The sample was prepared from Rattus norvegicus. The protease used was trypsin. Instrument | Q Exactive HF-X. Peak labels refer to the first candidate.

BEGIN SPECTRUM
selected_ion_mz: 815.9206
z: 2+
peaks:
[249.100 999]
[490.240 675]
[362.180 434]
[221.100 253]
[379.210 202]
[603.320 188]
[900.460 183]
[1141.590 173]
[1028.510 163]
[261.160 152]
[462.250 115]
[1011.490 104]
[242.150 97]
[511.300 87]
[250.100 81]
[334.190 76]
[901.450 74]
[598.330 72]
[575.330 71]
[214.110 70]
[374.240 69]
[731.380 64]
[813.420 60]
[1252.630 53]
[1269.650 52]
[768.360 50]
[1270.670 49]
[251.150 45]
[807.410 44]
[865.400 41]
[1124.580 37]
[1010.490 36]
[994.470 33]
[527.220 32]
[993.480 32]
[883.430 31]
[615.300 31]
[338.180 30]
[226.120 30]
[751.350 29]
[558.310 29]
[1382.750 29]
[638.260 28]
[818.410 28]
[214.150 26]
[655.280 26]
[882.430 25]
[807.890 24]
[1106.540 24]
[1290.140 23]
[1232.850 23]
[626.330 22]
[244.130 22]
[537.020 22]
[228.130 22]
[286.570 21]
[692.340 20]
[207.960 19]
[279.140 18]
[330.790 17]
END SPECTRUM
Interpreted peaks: 249.100 (b2); 490.240 (b4); 362.180 (b3); 221.100 (a2); 379.210 (int HLQ); 603.320 (b5); 900.460 (y8); 1141.590 (y10); 1028.510 (y9); 261.160 (y2); 1011.490 (y9-NH3); 242.150 (int LQ); 511.300 (y4); 334.190 (a3); 598.330 (y5); 575.330 (a5); 374.240 (y3); 731.380 (b6); 813.420 (y7); 1252.630 (y11-NH3); 1269.650 (y11); 251.150 (int HL); 807.410 (parent-NH3(2+)); 1124.580 (y10-NH3); 1010.490 (y9-H2O); 883.430 (y8-NH3); 338.180 (int SHL); 1382.750 (y12); 818.410 (b7); 882.430 (y8-H2O); 626.330 (y11-H2O(2+)); 244.130 (y2-NH3)
Assignment: [Gln->pyro-Glu]-QHLQIQSSQSHLNK, 99%
Mods: cyclisation to pyroglutamate on the N-terminus
Elemental formula: C69H111N23O23
Calculated monoisotopic mass: 1629.8223 Da
Mass error: +2.7 ppm
Explained intensity: 82%
Backbone bonds with an ion: 10 of 13
Protein: Glycine N-acyltransferase (Glyat, Q5PQT3)
Stretches of unproven order: Q1-H2, S8-Q9, N13-K14